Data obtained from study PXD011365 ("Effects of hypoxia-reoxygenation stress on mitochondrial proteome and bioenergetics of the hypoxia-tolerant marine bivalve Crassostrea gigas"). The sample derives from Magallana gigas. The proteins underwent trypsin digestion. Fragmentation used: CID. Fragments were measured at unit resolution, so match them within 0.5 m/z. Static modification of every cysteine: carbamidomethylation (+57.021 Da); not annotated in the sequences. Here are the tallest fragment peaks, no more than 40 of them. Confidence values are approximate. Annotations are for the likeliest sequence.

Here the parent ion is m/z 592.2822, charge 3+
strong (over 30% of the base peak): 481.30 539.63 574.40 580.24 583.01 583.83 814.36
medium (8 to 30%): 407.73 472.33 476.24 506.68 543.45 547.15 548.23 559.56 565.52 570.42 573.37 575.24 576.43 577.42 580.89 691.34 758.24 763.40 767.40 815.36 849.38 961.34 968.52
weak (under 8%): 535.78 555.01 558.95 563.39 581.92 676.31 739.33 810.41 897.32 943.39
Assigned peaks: {"y5": 547.15, "y6 +E": 676.31, "y7 +S": 763.40, "y9 +PT": 961.34, "y9(2+)": 481.30, "y11(2+) +GE": 574.40, "y15(2+)": 767.40, "b8": 814.36, "b8(2+)": 407.73, "b10(2+) +PT": 506.68, "y9-18": 943.39, "y9-18(2+)": 472.33, "b8 isotope": 815.36}
Peptide: LKEGAEGEPTSEDTPSK
Confidence: highly likely
Mods: none | Elemental formula: C73H119N19O32 | Precursor error: -1.2 ppm | Bonds covered: 6 of 16 | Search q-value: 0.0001 | Order not fixed by the main ion series: L1-K2, E3-E6, G7-E8, P9-T10, D13-K17